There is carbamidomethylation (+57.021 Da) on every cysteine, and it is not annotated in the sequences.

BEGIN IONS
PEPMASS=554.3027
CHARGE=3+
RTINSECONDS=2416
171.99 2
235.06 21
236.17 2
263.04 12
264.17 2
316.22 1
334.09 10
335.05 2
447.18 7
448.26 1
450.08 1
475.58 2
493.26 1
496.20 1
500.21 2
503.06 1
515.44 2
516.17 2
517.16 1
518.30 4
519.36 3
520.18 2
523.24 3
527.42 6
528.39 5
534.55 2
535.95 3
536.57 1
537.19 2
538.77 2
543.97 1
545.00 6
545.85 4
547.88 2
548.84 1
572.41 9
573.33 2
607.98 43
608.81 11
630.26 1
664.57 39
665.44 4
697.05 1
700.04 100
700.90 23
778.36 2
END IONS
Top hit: DFALADEIRDALLAK 99%
Monoisotopic mass: 1659.8832 Da | Error: +1.9 ppm | Explained intensity: 69% | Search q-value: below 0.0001 | Source protein: Cysteine--tRNA ligase (cysS, A0AAC9QVI0) | Species: Eubacterium limosum
Fragment annotation:
700.04	y13(2+)
607.98	y11(2+)
664.57	y12(2+)
235.06	a2
263.04	b2
334.09	b3
572.41	y10(2+)
447.18	b4
518.30	b5
448.26	b4 13C

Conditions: The sample was obtained from Eubacterium limosum. Cells lysed (RIPA, urea/thiourea), TCA precipitated, reduced, alkylated, trypsin digested; online 2D LC (high-pH C18 in 8 fractions, then low-pH C18) on Orbitrap Fusion, data-dependent MS/MS. Conditions of this sample: strain: ATCC 8486; genome: CP019962.1; material: cells; treatment: gamma-butyrobetaine as growth substrate; dose: 50 mM; medium: defined anaerobic low salt medium. Digestion: trypsin. Spectra were acquired on Orbitrap Fusion. The fragment scans are low resolution (about ±0.5 m/z).